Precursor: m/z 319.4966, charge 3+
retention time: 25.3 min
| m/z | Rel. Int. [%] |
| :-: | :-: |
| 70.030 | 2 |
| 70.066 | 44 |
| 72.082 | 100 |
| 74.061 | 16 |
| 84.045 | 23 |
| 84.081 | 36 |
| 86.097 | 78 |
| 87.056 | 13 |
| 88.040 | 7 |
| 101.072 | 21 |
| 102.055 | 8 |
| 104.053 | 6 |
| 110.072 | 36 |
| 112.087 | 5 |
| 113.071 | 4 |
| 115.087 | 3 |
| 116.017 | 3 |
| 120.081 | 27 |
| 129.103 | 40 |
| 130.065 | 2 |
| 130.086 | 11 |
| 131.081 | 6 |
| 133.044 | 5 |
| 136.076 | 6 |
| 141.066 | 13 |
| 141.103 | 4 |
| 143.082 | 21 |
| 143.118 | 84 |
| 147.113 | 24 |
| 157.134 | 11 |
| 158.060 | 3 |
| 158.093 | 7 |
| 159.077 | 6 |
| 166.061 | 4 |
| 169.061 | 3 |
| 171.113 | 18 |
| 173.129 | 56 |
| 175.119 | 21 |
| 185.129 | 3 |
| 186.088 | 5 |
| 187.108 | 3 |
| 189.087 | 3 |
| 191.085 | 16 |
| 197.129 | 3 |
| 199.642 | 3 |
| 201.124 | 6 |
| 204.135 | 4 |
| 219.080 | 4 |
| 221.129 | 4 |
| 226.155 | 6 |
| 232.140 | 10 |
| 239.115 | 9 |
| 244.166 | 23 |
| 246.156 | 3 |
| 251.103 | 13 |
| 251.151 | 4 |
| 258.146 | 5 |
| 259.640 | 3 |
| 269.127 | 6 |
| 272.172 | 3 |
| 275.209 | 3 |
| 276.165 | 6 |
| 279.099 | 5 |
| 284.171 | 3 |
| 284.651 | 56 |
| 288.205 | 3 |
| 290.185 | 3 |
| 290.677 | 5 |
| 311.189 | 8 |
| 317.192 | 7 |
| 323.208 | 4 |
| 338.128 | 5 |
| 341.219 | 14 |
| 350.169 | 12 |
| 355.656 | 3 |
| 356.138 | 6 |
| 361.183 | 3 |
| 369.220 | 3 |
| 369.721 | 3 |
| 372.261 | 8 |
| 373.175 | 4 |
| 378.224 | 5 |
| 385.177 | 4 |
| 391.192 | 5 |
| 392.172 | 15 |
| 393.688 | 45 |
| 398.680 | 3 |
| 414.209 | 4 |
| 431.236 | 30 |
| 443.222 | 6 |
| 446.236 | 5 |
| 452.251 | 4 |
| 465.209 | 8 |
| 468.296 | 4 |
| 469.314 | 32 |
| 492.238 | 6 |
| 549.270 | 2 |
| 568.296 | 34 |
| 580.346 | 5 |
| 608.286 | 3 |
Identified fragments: [(175.119, "y(1)"), (246.156, "y(2)"), (317.192, "y(3)"), (431.236, "y(4)"), (568.296, "y(5)"), (284.651, "y(5)^2+"), (350.169, "y(6)^2+"), (393.688, "y(7)^2+"), (443.222, "y(8)^2+"), (171.113, "b(2)"), (258.146, "b(3)"), (158.093, "y(1)-NH3"), (414.209, "y(4)-NH3"), (385.177, "y(7)-NH3^2+"), (143.118, "a(2)"), (338.128, "int(SMH-H2O)"), (356.138, "int(SMH)"), (72.082, "imm V"), (87.056, "imm N"), (104.053, "imm M"), (110.072, "imm H"), (112.087, "imm R-NH3")]
Possible sequences: {"AVSMHNAAR": 0.99}
Formula: C38H65N15O12S
Calculated mass: 955.4658 Da
Matched intensity: 39%
Backbone bonds with an ion: 8 of 8
From protein: SH3 domain-binding protein 5-like (SH3BP5L, Q7L8J4)
Location: 140-148
Species: Homo sapiens
Precursor neutral mass: 955.468 Da
Order taken from the database: none

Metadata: The biological source of the sample is Homo sapiens. Conditions of this sample: material: glioblastoma cell line cells. Note that fragmentation was by HCD.